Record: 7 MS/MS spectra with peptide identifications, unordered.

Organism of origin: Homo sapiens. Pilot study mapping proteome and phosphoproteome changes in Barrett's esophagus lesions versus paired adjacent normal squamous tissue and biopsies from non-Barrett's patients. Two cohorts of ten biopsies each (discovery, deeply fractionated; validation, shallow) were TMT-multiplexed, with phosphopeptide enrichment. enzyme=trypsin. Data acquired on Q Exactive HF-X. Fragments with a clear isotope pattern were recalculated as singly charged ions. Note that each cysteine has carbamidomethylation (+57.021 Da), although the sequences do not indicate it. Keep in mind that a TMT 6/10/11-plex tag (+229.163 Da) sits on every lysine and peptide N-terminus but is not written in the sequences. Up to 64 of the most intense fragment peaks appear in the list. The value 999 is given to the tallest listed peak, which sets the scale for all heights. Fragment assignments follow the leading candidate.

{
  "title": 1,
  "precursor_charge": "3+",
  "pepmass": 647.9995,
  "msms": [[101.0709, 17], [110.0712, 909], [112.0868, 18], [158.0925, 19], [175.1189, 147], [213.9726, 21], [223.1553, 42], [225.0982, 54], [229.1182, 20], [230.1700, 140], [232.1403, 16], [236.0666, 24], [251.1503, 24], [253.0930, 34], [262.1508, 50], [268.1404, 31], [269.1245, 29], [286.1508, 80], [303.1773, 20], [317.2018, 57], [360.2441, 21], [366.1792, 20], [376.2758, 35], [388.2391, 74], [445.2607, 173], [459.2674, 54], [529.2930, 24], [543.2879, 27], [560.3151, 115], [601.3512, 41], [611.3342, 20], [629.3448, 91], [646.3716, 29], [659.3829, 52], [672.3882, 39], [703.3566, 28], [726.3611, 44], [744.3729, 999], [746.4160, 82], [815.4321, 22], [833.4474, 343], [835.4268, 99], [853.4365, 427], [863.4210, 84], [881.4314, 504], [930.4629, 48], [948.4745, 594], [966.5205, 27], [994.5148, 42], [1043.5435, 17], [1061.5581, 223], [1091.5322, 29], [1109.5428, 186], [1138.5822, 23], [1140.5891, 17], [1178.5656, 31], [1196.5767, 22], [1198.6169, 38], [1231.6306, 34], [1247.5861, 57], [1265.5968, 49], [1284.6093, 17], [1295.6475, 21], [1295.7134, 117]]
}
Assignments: y1 +R 175.1189 | y2 +Q 303.1773 | y4 +GV 459.2674 | y5 +T 560.3151 | y6 +V 659.3829 | y7 +S 746.4160 | y8 +S 833.4474 | y9 +D 948.4745 | y10 +I 1061.5581 | y11 +H 1198.6169 | b1 +S 317.2018 | b2 +A 388.2391 | b3 +G 445.2607 | b5 +PS 629.3448 | b6 +D 744.3729 | b7 +H 881.4314 | b8 +I 994.5148 | b9 +D 1109.5428 | b10 +S 1196.5767 | y1-17 158.0925 | y2-17 286.1508 | y5-17 543.2879 | y8-18 815.4321 | y9-18 930.4629 | y10-18 1043.5435 | b5-18 611.3342 | b6-18 726.3611 | b7-18 863.4210 | b9-18 1091.5322 | b10-18 1178.5656 | b11-18 1265.5968 | a2 360.2441 | a5 601.3512 | a7 853.4365 | a8 966.5205 | HI-28 internal 223.1553 | DH-28 internal 225.0982 | ID internal 229.1182 | HI internal 251.1503 | DH internal 253.0930 | DHI internal 366.1792 | imm(Q) 101.0709 | imm(H) 110.0712 | imm(R-17) 112.0868 | whole tag 230.1700
Candidates:
#1 SAGPSDHIDSSVTGVQR (99%)

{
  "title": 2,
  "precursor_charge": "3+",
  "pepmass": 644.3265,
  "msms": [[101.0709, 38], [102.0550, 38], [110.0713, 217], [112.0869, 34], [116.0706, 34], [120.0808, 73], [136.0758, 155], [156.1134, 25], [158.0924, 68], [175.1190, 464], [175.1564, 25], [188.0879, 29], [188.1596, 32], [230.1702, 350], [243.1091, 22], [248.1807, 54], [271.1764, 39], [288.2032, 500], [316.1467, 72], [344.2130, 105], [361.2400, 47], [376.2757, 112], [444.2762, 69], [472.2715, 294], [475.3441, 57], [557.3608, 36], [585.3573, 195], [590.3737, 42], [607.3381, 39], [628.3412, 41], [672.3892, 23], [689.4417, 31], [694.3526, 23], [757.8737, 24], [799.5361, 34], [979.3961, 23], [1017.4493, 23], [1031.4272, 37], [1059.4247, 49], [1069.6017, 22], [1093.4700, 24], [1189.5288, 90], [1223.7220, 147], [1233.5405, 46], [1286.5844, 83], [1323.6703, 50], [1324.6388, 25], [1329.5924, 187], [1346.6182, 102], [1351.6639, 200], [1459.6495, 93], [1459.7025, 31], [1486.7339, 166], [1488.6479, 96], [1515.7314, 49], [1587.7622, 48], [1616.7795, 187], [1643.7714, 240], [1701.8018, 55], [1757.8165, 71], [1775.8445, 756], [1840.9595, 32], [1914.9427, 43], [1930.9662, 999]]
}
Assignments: y1 +R 175.1190 | y2 +L 288.2032 | y14 1587.7622 | b1 +N 344.2130 | b13 1643.7714 | y1-17 158.0924 | y2-17 271.1764 | precursor 1930.9662 | imm(H) 110.0713 | imm(R-17) 112.0869 | imm(F) 120.0808 | whole tag 230.1702
Candidates:
#1 NGLHCAFAHGPHDLR (90%)

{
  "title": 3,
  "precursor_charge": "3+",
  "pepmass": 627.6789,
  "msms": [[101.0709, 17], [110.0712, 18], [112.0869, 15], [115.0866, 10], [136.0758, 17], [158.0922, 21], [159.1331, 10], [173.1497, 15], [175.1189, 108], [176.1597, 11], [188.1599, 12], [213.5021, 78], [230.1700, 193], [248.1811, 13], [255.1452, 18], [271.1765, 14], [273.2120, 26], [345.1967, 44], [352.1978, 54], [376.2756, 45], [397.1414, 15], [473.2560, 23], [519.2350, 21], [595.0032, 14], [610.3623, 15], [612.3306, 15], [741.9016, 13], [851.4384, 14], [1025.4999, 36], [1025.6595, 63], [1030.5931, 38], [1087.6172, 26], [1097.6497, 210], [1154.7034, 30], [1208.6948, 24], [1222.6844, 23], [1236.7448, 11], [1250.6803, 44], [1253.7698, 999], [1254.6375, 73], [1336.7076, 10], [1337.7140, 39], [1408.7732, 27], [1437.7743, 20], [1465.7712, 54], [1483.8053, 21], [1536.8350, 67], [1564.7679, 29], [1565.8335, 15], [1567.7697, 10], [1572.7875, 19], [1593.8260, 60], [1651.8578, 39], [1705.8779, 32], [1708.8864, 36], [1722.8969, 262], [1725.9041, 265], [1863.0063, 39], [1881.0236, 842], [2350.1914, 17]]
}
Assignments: y1 +R 175.1189 | y7 851.4384 | y8 +K 1208.6948 | y10 +AE 1408.7732 | y11 +Q 1536.8350 | b1 +D 345.1967 | b2 +Q 473.2560 | b5 +AEK 1030.5931 | b6 +G 1087.6172 | b7 +Y 1250.6803 | b8 +S 1337.7140 | b9 +Q 1465.7712 | b10 +Q 1593.8260 | y1-17 158.0922 | y2-17 271.1765 | a7 1222.6844 | a9 1437.7743 | a10 1565.8335 | precursor 1881.0236 | imm(Q) 101.0709 | imm(R-17) 112.0869 | imm(Y) 136.0758 | whole tag 230.1700
Candidates:
#1 DQAEKGYSQQLR (90%)

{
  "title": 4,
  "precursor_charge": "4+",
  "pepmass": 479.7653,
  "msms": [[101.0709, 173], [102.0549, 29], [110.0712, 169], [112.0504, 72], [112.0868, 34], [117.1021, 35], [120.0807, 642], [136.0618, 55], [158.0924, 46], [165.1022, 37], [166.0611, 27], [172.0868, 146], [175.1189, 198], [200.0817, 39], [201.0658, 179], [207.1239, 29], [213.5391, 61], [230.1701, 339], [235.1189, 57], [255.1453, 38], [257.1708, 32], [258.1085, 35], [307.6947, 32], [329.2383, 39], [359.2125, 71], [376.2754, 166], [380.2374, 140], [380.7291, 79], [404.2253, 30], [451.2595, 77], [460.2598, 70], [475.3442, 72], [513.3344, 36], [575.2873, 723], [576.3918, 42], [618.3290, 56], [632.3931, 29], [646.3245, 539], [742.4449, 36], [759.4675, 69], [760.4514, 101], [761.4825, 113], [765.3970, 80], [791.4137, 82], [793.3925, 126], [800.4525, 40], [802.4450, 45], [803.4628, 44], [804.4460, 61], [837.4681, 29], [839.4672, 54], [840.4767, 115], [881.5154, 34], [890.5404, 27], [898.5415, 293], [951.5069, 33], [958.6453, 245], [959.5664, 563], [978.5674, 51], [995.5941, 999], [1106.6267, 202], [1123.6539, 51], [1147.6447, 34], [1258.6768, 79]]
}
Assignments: y1 +R 175.1189 | y3 +QT 404.2253 | y4 +K 761.4825 | y5 +H 898.5415 | y6 +P 995.5941 | y7 +Q 1123.6539 | b1 +E 359.2125 | b2 +T 460.2598 | b3 +D 575.2873 | b4 +A 646.3245 | b5 +F 793.3925 | y1-17 158.0924 | y5-17 881.5154 | y6-17 978.5674 | y7-17 1106.6267 | a4 618.3290 | a5 765.3970 | PH-28 internal 207.1239 | PH internal 235.1189 | imm(Q) 101.0709 | imm(E) 102.0549 | imm(H) 110.0712 | imm(R-17) 112.0868 | imm(F) 120.0807 | whole tag 230.1701
Candidates:
#1 ETDAFQPHKQTR (99%)

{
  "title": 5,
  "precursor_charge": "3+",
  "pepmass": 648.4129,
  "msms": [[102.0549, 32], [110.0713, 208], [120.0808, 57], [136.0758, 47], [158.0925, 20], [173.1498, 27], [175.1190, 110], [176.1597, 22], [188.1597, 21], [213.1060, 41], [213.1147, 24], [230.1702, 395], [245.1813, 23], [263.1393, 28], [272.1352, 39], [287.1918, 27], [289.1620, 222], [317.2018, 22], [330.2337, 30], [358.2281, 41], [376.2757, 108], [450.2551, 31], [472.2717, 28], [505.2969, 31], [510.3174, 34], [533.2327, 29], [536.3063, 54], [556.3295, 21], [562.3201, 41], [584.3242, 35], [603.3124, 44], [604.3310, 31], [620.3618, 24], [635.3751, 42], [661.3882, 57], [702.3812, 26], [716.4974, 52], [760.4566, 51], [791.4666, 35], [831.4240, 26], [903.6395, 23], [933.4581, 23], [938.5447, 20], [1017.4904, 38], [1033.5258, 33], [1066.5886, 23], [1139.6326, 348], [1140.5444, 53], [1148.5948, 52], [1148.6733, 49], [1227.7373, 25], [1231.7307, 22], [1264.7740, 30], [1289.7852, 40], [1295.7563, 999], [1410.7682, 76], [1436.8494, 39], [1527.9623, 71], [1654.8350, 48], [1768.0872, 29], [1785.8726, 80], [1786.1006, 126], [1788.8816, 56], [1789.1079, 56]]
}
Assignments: y1 +R 175.1190 | y4 +ALK 716.4974 | y9 1527.9623 | b1 +S 317.2018 | b7 1227.7373 | y1-17 158.0925 | imm(E) 102.0549 | whole tag 230.1702
Candidates:
#1 SVPELKDALKR (90%)

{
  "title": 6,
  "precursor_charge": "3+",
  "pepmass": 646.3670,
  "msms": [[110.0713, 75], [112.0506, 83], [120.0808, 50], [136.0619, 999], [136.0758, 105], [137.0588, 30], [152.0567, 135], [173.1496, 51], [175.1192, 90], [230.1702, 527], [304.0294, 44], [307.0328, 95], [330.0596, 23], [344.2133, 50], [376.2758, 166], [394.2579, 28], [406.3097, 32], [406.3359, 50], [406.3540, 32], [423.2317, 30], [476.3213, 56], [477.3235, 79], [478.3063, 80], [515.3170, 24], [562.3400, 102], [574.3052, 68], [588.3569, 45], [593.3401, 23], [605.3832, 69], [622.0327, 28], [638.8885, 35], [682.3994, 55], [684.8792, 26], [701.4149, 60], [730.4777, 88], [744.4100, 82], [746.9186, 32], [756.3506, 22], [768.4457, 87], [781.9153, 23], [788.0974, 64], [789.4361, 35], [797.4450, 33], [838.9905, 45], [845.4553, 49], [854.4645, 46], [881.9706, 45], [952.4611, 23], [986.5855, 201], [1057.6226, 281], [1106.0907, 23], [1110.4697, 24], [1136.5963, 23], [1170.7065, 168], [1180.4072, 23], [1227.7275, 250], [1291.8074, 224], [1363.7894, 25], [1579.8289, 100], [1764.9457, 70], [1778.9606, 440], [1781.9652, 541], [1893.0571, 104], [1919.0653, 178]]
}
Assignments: y1 +K 376.2758 | y3 +GE 562.3400 | y10 1363.7894 | y10(2+) 682.3994 | y11(2+) +E 746.9186 | y12(2+) +T 797.4450 | b1 +N 344.2133 | b3 +TE 574.3052 | b5 +AV 744.4100 | b6 +T 845.4553 | y4-17 701.4149 | imm(F) 120.0808 | whole tag 230.1702
Candidates:
#1 NTEAVTLNFRGEK (90%)

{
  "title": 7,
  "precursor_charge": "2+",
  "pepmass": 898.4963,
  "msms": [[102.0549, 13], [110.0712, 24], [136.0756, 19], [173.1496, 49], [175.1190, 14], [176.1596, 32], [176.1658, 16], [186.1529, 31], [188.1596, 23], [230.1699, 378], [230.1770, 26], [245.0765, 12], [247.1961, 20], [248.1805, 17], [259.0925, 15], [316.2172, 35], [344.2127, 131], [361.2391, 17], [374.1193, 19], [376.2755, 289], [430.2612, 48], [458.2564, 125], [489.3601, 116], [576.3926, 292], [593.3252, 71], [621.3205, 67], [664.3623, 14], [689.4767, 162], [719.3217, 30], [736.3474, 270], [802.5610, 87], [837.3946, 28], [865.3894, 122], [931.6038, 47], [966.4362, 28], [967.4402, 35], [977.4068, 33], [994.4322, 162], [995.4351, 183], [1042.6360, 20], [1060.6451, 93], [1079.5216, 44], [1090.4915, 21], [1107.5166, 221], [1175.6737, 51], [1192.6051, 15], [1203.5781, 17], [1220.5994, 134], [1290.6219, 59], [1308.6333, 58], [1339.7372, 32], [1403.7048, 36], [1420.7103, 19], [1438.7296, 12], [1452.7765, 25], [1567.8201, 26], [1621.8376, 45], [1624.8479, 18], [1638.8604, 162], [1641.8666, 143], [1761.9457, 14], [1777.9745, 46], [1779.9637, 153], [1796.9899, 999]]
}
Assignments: y1 +K 376.2755 | y2 +L 489.3601 | y3 +S 576.3926 | y4 +I 689.4767 | y5 +I 802.5610 | y6 +E 931.6038 | y7 +E 1060.6451 | y8 +D 1175.6737 | y10 +NY 1452.7765 | b1 +N 344.2127 | b2 +N 458.2564 | b3 +Y 621.3205 | b4 +D 736.3474 | b5 +E 865.3894 | b6 +E 994.4322 | b7 +I 1107.5166 | b8 +I 1220.5994 | b10 +SL 1420.7103 | y7-18 1042.6360 | b4-17 719.3217 | b6-17 977.4068 | b7-17 1090.4915 | b8-17 1203.5781 | a1 316.2172 | a2 430.2612 | a3 593.3252 | a5 837.3946 | a6 966.4362 | a7 1079.5216 | a8 1192.6051 | DE internal 245.0765 | EE internal 259.0925 | DEE internal 374.1193 | imm(E) 102.0549 | imm(Y) 136.0756 | whole tag 230.1699 | b6 isotope 995.4351
Candidates:
#1 NNYDEEIISLK (99%)